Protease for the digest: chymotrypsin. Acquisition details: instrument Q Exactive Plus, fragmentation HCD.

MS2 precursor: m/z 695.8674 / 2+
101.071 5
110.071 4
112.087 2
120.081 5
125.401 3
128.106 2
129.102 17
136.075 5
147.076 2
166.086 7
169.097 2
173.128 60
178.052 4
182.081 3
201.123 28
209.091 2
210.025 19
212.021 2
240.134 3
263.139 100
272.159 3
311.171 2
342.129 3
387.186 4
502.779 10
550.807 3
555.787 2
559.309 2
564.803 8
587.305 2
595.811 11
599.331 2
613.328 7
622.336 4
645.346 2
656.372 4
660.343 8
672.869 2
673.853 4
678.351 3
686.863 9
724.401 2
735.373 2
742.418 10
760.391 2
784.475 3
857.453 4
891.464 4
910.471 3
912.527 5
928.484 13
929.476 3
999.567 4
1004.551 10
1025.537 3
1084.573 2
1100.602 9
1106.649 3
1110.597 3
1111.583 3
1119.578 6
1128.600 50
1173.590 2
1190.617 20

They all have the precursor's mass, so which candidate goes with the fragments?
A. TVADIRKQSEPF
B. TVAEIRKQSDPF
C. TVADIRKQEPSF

A, which is TVADIRKQSEPF.

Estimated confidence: 99%
Peak annotations: immonium Q = 101.071, immonium R-17 = 112.087, immonium F = 120.081, y1 = 166.086, a2 = 173.128, b2 = 201.123, y2 = 263.139, b3 = 272.159, b4 = 387.186, y8(2+) = 502.779, b10(2+) = 564.803, y10(2+) = 595.811, b11(2+) = 613.328, y11(2+) = 645.346, b6 = 656.372, prec-18(2+) = 686.863, y6 = 735.373, y7 = 891.464, b8 = 912.527, y8 = 1004.551, a10 = 1100.602, b10-18 = 1110.597, b10-17 = 1111.583, y9 = 1119.578, b10 = 1128.600, y10-17 = 1173.590, y10 = 1190.617